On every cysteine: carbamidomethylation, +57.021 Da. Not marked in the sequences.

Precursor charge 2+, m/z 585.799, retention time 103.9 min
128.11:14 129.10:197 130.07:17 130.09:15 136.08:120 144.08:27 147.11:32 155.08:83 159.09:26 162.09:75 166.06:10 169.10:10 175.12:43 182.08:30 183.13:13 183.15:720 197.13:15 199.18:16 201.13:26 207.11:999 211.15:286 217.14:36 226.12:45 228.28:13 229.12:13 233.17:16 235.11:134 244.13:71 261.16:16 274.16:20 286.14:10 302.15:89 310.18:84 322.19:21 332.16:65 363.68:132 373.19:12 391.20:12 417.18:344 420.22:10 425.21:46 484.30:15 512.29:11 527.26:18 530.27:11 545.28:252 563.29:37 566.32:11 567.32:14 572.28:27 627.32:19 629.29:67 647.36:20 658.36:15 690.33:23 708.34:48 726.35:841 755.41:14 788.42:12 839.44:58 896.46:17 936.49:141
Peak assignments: {"a2": 207.11, "y6": 726.35, "PL-CO internal": 183.15, "PGFD internal": 417.18, "PL internal": 211.15, "PGFDK internal": 545.28, "y8": 936.49, "b2": 235.11, "y6²⁺": 363.68, "immonium Y": 136.08, "PGF internal": 302.15, "y2": 310.18, "PG internal": 155.08, "DK internal": 244.13, "y5": 629.29, "b3": 332.16, "y7": 839.44, "y6-H2O": 708.34, "y3": 425.21, "y1": 182.08, "y4": 572.28, "PLPGFD internal": 627.32, "FDK internal": 391.20, "PLPGF internal": 512.29, "y7²⁺": 420.22}
Top candidate: SFPLPGFDKY, confident, 99%
Modifications: none
Chemical formula: C58H79N11O15
Monoisotopic mass: 1169.5757 Da
Intensity explained: 83%
Backbone bonds with an ion: 8 of 9
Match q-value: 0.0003
Protein match: Serine hydroxymethyltransferase (692975, Q2F5L3)
Location: 456-465
Organism: Bombyx mori
Order not shown by the fragments: S1-F2

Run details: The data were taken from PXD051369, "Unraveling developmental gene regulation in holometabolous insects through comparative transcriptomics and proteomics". Derived from Bombyx mori. Sample details: material: whole animal; time: egg, freshly laid (white); stage: egg. Digestion enzyme: trypsin. Peptides were fragmented with HCD and the spectra were recorded on Orbitrap Exploris 480.